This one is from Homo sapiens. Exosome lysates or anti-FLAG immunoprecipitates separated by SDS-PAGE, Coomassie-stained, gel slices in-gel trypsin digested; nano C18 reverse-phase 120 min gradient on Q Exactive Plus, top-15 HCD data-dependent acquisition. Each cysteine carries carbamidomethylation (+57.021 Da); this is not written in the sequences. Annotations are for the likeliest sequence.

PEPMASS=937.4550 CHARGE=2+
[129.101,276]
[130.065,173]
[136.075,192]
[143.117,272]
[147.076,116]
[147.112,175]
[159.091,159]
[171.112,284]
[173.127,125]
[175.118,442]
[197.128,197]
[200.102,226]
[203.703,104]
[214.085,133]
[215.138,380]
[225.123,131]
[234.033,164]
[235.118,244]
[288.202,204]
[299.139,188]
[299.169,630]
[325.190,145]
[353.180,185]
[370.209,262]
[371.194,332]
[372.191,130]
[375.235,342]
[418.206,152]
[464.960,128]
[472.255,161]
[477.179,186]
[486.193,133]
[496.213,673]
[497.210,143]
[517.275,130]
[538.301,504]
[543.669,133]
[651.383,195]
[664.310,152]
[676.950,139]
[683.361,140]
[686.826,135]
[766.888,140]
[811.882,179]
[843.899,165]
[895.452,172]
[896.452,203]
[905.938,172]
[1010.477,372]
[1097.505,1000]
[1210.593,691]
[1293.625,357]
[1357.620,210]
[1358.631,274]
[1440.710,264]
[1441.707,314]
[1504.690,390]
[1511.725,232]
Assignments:
mz,ion
175.118,y1
288.202,y2
375.235,y3
538.301,y4
651.383,y5
895.452,y7
1010.477,y8
1097.505,y9
1210.593,y10
1357.620,y11
1504.690,y12
171.112,b2
299.169,b3
370.209,b4
517.275,b5
664.310,b6
1293.625,y11-CH4SO
1440.710,y12-CH4SO
1511.725,y13-CH4SO
843.899,y14-NH3^2+
353.180,b4-NH3
143.117,a2
200.102,int(AQ)
418.206,int(AQAF)
136.075,immonium Y
1358.631,y11 iso1
1441.707,y12-CH4SO iso1
Proposed peptide: VAQAFM[+15.9949]LSDDEIYSLR (confidence 99%)
Elemental formula: C82H128N20O28S
Monoisotopic mass: 1872.8928 Da
Mass error: +1.4 ppm
Matched intensity: 60%
Bonds covered: 13 of 15
Protein match: Kinetochore-associated protein 1 (KNTC1, P50748)
Observed mass: 1872.895 Da
Order not fixed by the main ion series: V1-A2, D10-E11